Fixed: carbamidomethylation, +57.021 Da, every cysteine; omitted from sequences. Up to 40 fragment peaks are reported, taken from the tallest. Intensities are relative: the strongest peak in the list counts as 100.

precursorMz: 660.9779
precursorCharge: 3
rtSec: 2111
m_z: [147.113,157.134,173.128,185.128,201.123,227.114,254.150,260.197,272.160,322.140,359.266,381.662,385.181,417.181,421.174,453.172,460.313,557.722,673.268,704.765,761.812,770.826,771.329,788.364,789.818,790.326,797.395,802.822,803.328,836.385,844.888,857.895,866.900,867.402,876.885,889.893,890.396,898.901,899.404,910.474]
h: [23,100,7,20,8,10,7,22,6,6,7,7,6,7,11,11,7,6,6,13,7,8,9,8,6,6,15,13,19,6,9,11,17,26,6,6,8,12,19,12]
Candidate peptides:
1. AISAYM[+15.9949]VDTGDTELTVLK with a calcium ion in place of two protons (+37.947 Da) (unlocalised), 0.40
2. other, 0.60
Measured neutral mass: 1979.912 Da
Peaks accounted for:
  147.11 y1+
  157.13 a2+
  173.13 internal IS-CO
  185.13 b2+
  201.12 internal IS
  254.15 b3-H2O+
  260.20 y2+
  272.16 b3+
  322.14 internal SAY
  359.27 y3+
  460.31 y4+
  866.90 y16-CH4SO++
  867.40 y16-CH4SO++ isotope
  889.89 y16-H2O++
  890.40 y16-NH3++
  898.90 y16++
  899.40 y16++ isotope

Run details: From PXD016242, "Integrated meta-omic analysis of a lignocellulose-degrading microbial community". Sample conditions: organism: SEM1b microbial consortium (Ruminiclostridium thermocellum, Coprothermobacter proteolyticus, Methanothermobacter thermautotrophicus and others); material: cells from culture; medium: spruce cellulose medium; time: 13 h. The peptides result from digestion with trypsin. Fragment spectra were generated by HCD and measured on Q Exactive.